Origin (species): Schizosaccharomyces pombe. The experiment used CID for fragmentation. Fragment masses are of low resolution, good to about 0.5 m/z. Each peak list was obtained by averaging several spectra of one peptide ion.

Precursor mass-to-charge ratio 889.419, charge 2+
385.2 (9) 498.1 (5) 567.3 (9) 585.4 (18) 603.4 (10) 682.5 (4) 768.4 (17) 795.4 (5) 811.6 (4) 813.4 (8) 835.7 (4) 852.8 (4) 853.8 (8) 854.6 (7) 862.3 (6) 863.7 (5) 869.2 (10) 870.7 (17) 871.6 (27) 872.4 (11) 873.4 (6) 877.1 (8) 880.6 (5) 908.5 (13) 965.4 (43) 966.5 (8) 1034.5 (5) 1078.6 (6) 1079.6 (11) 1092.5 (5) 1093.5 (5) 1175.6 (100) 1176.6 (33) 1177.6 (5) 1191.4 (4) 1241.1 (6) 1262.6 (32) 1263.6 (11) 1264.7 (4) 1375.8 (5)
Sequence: EIC[Carbamidomethyl]LSPLGPDEDSFAK, probability 99%
Backbone bonds with an ion: 9 of 15 | Taxon: Schizosaccharomyces pombe | Order not fixed by the main ion series: E1-I2, D10-E11, D12-K16
Assigned peaks:
385.2 b3-H2O
498.1 b4-H2O
567.3 y5
585.4 b5-H2O
603.4 b5
682.5 b6-H2O
768.4 y14^2
795.4 b7-H2O
811.6 y7
813.4 b7
870.7 b8
880.6 prec-H2O^2
908.5 y8
965.4 y9
966.5 y9 13C
1078.6 y10
1175.6 y11
1176.6 y11 13C
1262.6 y12
1263.6 y12 13C
1375.8 y13